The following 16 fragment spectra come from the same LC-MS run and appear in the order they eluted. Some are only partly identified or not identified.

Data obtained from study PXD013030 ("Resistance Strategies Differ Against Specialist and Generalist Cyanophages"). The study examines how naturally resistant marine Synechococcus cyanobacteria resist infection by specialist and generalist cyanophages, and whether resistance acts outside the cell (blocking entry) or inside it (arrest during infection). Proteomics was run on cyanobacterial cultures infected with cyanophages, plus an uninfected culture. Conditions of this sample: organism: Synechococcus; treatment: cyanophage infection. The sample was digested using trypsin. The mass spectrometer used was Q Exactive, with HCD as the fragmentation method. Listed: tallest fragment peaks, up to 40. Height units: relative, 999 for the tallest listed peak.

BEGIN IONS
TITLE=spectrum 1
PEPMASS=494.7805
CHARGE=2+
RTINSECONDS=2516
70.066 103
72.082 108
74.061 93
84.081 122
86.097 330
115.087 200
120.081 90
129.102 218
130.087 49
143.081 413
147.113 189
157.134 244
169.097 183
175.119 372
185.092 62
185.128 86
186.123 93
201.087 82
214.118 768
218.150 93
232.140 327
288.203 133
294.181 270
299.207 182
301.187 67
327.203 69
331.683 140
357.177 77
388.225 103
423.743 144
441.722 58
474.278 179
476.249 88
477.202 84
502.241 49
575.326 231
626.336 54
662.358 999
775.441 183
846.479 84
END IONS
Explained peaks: y1+ = 175.12, y2+ = 232.14, y4+ = 474.28, y5+ = 575.33, y6+ = 662.36, y6++ = 331.68, y7+ = 775.44, y7++ = 388.23, y8+ = 846.48, y8++ = 423.74, b2+ = 143.08, b3+ = 214.12, b4+ = 327.20, a2+ = 115.09, a3+ = 186.12, a4+ = 299.21, int AI-CO = 157.13, int AI = 185.13, Imm-T = 74.06, Imm-L/I = 86.10
Best hit: AAAISTGK(cam)GR
Probability correct: 70%
Could also be: none close

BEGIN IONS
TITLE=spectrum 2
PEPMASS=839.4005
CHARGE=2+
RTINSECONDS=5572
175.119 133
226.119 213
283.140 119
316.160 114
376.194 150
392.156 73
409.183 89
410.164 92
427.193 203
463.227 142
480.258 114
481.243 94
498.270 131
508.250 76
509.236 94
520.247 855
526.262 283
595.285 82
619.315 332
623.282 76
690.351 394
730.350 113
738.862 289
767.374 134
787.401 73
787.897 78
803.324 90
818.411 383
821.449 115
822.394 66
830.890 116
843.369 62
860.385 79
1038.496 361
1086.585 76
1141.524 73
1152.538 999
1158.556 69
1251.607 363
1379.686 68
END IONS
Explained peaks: none
Best hit: unassigned

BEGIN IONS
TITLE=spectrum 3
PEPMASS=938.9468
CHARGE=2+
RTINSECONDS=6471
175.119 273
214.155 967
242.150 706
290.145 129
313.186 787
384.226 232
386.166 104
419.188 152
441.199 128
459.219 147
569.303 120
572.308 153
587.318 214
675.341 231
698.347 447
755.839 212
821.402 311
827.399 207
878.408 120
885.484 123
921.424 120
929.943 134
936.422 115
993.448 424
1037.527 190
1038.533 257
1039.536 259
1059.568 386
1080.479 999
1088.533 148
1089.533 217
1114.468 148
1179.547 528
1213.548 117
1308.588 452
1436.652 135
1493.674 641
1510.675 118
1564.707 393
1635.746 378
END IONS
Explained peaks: y1+ = 175.12, y2+ = 290.15, y3+ = 419.19, y7+ = 821.40, y8+ = 936.42, y9+ = 993.45, y10+ = 1080.48, y11+ = 1179.55, y12+ = 1308.59, y13+ = 1436.65, y14+ = 1493.67, y15+ = 1564.71, y16+ = 1635.75, b2+ = 242.15, b3+ = 313.19, b4+ = 384.23, b6+ = 569.30, b7+ = 698.35, a2+ = 214.16, parent-H2O++ = 929.94, int AGQE = 386.17
Best hit: (cam)-ALAAGQEVSGDTSTLEDR
Probability correct: 70%
Could also be: none close

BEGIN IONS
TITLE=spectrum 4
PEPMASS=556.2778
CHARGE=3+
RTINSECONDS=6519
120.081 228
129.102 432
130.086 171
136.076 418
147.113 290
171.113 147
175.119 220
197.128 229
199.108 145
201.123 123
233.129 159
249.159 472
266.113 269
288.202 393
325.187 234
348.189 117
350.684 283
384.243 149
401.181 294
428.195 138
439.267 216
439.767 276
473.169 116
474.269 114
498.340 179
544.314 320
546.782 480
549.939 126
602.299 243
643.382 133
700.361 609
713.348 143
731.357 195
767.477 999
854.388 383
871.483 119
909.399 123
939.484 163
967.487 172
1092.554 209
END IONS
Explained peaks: y1+ = 147.11, y9+ = 1092.55, y9++ = 546.78, y1-H2O+ = 129.10, y1-NH3+ = 130.09, y10-NH3++ = 602.30, b3-NH3+ = 266.11, b4-H2O+ = 428.20, parent-H2O+++ = 549.94, Imm-F = 120.08, Imm-Y = 136.08
Best hit: QGPYQPTEDKDFLK selected as M+1
Probability correct: 60%
Could also be: none close

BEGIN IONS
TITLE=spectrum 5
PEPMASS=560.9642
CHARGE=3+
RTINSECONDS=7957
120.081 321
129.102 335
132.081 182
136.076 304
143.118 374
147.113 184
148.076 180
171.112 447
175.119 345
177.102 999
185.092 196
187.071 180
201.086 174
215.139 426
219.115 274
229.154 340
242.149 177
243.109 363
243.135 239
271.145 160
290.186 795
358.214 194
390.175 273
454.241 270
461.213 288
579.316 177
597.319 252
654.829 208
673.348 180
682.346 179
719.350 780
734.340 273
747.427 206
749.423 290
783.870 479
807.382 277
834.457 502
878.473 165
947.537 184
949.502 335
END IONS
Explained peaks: y1+ = 147.11, y6+ = 747.43, y7+ = 834.46, y8+ = 947.54, y12++ = 682.35, b6+ = 734.34, y1-H2O+ = 129.10, y12-H2O++ = 673.35, a1+ = 177.10, a2+ = 290.19, Imm-F = 120.08
Best hit: (cam)-FLETGELSTEELKK
Probability correct: 35%
Could also be: none close

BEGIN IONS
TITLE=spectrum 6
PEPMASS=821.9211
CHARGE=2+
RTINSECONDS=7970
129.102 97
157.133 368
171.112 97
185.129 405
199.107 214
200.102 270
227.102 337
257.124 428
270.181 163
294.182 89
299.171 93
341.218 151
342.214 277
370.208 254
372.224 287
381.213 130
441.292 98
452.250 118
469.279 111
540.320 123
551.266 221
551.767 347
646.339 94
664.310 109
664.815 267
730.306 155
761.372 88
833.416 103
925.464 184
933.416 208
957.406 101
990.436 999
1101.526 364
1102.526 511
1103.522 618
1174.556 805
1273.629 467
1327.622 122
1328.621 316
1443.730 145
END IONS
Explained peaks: y5+ = 646.34, y6+ = 761.37, y8+ = 933.42, y9+ = 990.44, y10+ = 1103.52, y11+ = 1174.56, y12+ = 1273.63, y14+ = 1443.73, b2+ = 200.10, b3+ = 257.12, b4+ = 370.21, b5+ = 469.28, y1-H2O+ = 129.10, b5-NH3+ = 452.25, a4+ = 342.21, int AL-CO = 157.13, int GL = 171.11, int AL = 185.13, int GLV = 270.18, int QGL = 299.17, int GLVA = 341.22
Best hit: AQGLVALGGDDEQLEK
Probability correct: 99%
Could also be: none close
Modifications: none
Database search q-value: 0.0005
Peptide ends: one end was not made by the enzyme
Order taken from the database: A1-Q2, G9-D10, E12-K16

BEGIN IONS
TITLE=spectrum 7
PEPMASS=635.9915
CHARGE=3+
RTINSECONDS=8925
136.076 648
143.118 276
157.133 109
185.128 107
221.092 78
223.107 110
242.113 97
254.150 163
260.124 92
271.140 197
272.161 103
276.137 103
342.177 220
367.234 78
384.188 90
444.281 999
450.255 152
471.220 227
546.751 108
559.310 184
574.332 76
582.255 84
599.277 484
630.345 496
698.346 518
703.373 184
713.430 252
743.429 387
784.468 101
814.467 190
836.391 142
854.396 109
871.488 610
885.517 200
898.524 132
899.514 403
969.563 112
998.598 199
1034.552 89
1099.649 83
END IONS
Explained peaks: y4+ = 444.28, y5+ = 559.31, y6+ = 630.35, y7+ = 743.43, y8+ = 814.47, y9+ = 871.49, y10+ = 1034.55, b2+ = 271.14, b3+ = 342.18, b4+ = 471.22, b5+ = 599.28, b6+ = 698.35, b5-NH3+ = 582.26, b8-H2O+ = 854.40, int AL-CO = 157.13, int AL = 185.13, int YG = 221.09, Imm-Y = 136.08
Best hit: (cam)-VNAEQVSSYGALADPSLK
Probability correct: 75%
Could also be: none close

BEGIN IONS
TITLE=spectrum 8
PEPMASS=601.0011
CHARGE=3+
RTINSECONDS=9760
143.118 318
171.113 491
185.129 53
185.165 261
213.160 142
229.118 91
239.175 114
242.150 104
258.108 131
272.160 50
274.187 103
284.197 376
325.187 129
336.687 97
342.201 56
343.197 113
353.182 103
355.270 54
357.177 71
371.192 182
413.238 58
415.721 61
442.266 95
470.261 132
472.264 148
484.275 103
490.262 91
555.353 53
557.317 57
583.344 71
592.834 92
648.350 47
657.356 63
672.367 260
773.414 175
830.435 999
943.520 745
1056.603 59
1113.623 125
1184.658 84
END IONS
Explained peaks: none
Best hit: not identified

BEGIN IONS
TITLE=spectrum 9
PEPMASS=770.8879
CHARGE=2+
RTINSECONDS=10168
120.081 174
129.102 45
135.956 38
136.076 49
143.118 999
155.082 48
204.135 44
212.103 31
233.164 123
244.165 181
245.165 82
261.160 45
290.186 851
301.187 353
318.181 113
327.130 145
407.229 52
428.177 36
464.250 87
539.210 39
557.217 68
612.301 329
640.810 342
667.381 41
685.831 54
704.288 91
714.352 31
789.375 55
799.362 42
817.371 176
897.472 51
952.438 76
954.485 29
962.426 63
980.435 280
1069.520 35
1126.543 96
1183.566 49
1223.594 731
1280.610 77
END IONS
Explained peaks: y2+ = 244.17, y3+ = 407.23, y5+ = 667.38, y7+ = 897.47, y9+ = 1069.52, y10+ = 1126.54, y11+ = 1223.59, y11++ = 612.30, y12++ = 685.83, b2+ = 318.18, y1-H2O+ = 129.10, a1+ = 143.12, a2+ = 290.19, int PG = 155.08, int PGG = 212.10, int FL-CO = 233.16, int FL = 261.16, int PGGD = 327.13, int PGGDT = 428.18, int PGGDTE = 557.22, Imm-F = 120.08, Imm-Y = 136.08
Best hit: (cam)-IFPGGDTEFLYPK
Probability correct: 55%
Could also be: IFPGGD(cam)TEFLYPK (confidence 15%)
Too few site-determining ions to place the modification firmly.

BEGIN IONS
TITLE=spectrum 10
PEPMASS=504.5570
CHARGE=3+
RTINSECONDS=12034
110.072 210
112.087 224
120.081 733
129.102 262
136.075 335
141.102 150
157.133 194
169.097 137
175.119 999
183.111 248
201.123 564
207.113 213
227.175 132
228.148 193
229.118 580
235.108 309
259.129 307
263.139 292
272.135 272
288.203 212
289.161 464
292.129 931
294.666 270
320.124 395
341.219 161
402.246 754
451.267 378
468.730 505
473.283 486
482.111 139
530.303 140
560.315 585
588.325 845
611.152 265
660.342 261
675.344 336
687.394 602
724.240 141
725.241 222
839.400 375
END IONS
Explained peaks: y1+ = 175.12, y2+ = 289.16, y3+ = 402.25, y4+ = 473.28, y5+ = 560.32, y6+ = 675.34, b2+ = 229.12, b4+ = 482.11, b5+ = 611.15, b6+ = 724.24, y2-NH3+ = 272.14, a2+ = 201.12, int LL = 227.18, Imm-R-NH3 = 112.09
Best hit: IDAEELLDSAINR and an iron(III) ion in place of three protons (+52.911 Da), position not fixed by the fragments
Probability correct: 90%
Could also be: none close

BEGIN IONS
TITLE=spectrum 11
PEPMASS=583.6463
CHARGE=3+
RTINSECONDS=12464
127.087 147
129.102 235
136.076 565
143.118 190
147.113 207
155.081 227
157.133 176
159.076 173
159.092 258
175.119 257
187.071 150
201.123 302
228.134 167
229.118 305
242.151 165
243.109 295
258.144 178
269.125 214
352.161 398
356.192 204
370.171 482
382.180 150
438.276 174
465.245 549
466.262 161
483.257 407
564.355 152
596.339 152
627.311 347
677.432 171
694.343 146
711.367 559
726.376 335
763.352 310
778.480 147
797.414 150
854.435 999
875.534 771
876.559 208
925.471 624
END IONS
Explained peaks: y1+ = 147.11, y5+ = 627.31, y6+ = 726.38, y7+ = 797.41, y8+ = 854.44, y9+ = 925.47, b2+ = 155.08, b3+ = 269.13, b4+ = 370.17, b5+ = 483.26, b6+ = 596.34, b7+ = 711.37, y1-H2O+ = 129.10, b4-H2O+ = 352.16, b5-H2O+ = 465.25, b7-NH3+ = 694.34, a2+ = 127.09, int LD-CO = 201.12, int GAV = 228.13, int LD = 229.12, int IAG = 242.15
Best hit: (+26)-AGNTLLDIAGAVEDHVK
Probability correct: 90%
Could also be: none close
Modifications: an acetaldehyde adduct on the N-terminus
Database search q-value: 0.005
Order taken from the database: A1-G2, E13-V16

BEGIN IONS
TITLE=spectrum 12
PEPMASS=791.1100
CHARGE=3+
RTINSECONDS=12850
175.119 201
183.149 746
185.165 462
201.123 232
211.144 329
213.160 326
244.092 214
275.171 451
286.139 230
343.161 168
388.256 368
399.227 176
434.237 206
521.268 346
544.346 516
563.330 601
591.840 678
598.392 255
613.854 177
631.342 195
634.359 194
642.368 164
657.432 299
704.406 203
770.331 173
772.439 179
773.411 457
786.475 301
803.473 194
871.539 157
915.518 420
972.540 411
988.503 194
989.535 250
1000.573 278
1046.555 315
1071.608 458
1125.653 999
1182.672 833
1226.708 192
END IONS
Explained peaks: none
Best hit: none found

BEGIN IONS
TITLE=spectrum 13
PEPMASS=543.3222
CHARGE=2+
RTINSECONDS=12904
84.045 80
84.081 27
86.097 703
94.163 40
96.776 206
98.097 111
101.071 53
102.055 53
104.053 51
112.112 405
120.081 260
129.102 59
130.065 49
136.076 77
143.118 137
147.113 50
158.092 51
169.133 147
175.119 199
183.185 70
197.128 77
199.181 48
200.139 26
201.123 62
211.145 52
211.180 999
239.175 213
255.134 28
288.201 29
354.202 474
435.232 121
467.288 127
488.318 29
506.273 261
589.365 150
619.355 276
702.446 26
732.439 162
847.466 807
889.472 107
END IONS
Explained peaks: y1+ = 175.12, y3+ = 435.23, y4+ = 506.27, y5+ = 619.36, y6+ = 732.44, y7+ = 847.47, b2+ = 239.18, b3+ = 354.20, b4+ = 467.29, y1-NH3+ = 158.09, a1+ = 98.10, a2+ = 211.18, Imm-L/I = 86.10, Imm-Y = 136.08
Best hit: (+26)-VIDLLAPYR
Probability correct: 85%
Could also be: none close
Modifications: an acetaldehyde adduct on the N-terminus
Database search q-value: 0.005
Order taken from the database: V1-I2, P7-Y8

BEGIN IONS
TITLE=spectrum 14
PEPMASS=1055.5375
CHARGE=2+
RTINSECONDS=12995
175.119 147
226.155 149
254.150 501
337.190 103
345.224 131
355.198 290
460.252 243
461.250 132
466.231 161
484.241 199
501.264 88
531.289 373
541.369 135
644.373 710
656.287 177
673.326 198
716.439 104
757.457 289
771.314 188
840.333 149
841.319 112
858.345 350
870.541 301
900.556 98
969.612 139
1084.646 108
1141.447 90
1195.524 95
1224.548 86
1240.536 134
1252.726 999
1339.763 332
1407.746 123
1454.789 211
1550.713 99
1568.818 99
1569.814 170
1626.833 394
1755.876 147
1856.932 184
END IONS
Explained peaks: y1+ = 175.12, y3+ = 345.22, y4+ = 460.25, y5+ = 531.29, y6+ = 644.37, y7+ = 757.46, y8+ = 870.54, y9+ = 969.61, y10+ = 1084.65, y12+ = 1252.73, y13+ = 1339.76, y14+ = 1454.79, y15+ = 1569.81, y16+ = 1626.83, y17+ = 1755.88, y18+ = 1856.93, b2+ = 254.15, b3+ = 355.20, b4+ = 484.24, b6+ = 656.29, b7+ = 771.31, b8+ = 858.35, b12+ = 1240.54, b3-H2O+ = 337.19, b4-H2O+ = 466.23, b8-H2O+ = 840.33, b8-NH3+ = 841.32, a2+ = 226.16
Best hit: (+26)-LNTEGDDSPADVLILADVAR
Probability correct: 85%
Could also be: none close
Modifications: an acetaldehyde adduct on the N-terminus
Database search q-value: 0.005
Order taken from the database: L1-N2, P9-A10, V18-A19

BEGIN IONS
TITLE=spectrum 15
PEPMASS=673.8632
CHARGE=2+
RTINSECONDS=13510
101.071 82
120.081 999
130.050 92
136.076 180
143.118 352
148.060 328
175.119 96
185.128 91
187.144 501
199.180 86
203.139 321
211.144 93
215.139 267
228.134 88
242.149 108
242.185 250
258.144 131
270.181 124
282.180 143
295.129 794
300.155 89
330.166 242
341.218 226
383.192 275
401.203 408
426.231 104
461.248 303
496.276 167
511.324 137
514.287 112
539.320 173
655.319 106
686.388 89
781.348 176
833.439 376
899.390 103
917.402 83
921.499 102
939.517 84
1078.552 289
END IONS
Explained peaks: y1+ = 148.06, y2+ = 295.13, y8+ = 833.44, b2+ = 215.14, b3+ = 330.17, b4+ = 401.20, b5+ = 514.29, b10+ = 939.52, y1-H2O+ = 130.05, b4-H2O+ = 383.19, b5-H2O+ = 496.28, b10-H2O+ = 921.50, a2+ = 187.14, int AL = 185.13, int LP = 211.14, int SGL = 258.14, int ALP = 282.18, int IDA = 300.16, int PLASG = 426.23, int PLASGL = 539.32, Imm-F = 120.08
Best hit: TIDALPLASGLFE
Probability correct: 99%
Could also be: none close
Modifications: none
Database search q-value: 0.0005
Peptide ends: one end was not made by the enzyme
Order taken from the database: T1-I2, P6-G10

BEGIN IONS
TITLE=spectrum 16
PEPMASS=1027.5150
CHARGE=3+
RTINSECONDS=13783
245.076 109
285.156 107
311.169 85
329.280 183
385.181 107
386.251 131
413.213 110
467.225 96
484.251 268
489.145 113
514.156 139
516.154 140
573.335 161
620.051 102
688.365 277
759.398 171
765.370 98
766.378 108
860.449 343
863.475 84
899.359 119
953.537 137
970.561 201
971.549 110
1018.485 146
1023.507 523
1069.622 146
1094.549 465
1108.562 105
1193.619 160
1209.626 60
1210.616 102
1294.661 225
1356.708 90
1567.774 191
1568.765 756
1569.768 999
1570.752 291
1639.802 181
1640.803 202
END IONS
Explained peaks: y6+ = 573.34, y7+ = 688.37, y8+ = 759.40, y9+ = 860.45, y10+ = 1023.51, y11+ = 1094.55, y12+ = 1193.62, y13+ = 1294.66, b9+ = 970.56, b10+ = 1069.62, b3-H2O+ = 311.17, b9-NH3+ = 953.54, int EDED = 489.15
Best hit: QVTLTLTNVVEDEDEVTVAYTAN(deam)GANALK selected as M+1
Probability correct: 70%
Could also be: none close